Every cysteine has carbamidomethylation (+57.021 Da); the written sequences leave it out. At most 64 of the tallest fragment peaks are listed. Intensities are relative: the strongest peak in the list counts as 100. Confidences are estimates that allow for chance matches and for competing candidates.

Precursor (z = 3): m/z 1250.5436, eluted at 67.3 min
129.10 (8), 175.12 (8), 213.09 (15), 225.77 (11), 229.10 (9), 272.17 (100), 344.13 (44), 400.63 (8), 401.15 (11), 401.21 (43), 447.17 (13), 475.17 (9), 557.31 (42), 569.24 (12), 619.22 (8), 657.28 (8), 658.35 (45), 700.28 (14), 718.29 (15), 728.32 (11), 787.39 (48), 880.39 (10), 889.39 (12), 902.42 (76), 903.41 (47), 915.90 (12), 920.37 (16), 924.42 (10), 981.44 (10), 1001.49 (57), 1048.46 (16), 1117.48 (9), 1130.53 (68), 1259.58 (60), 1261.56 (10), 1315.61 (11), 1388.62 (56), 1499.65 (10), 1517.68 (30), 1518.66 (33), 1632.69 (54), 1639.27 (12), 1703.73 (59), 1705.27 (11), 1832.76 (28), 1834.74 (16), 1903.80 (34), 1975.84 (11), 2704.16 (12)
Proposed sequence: MPDMGSVMAKPDVSGSNAAAEADEEEEVDETGVEPR [confident, 99%]
Modifications: none
Calculated monoisotopic mass: 3748.6026 Da
Mass error: +1.7 ppm
Matched intensity: 78%
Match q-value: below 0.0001
Species: Solanum lycopersicum
Interpreted peaks: 272.17 = y2, 902.42 = y8, 1130.53 = y10, 1259.58 = y11, 1703.73 = y15, 1001.49 = y9, 1388.62 = y12, 1632.69 = y14, 787.39 = y7, 658.35 = y6, 344.13 = b3, 401.21 = y3, 557.31 = y5, 1903.80 = y17, 1517.68 = y13, 1832.76 = y16, 1048.46 = b10, 920.37 = b9, 213.09 = internal PD, 718.29 = b7, 700.28 = b7-H2O, 447.17 = a4, 401.15 = internal PDMG, 1499.65 = y13-H2O, 475.17 = b4, 229.10 = b2, 619.22 = b6, 175.12 = y1

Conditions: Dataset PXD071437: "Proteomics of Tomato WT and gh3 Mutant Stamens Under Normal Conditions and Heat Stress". The material is from Solanum lycopersicum. Recorded for this sample: strain: Micro-Tom; material: stamens from 10 mm floral buds. Cleaved with trypsin. Instrument | Q Exactive.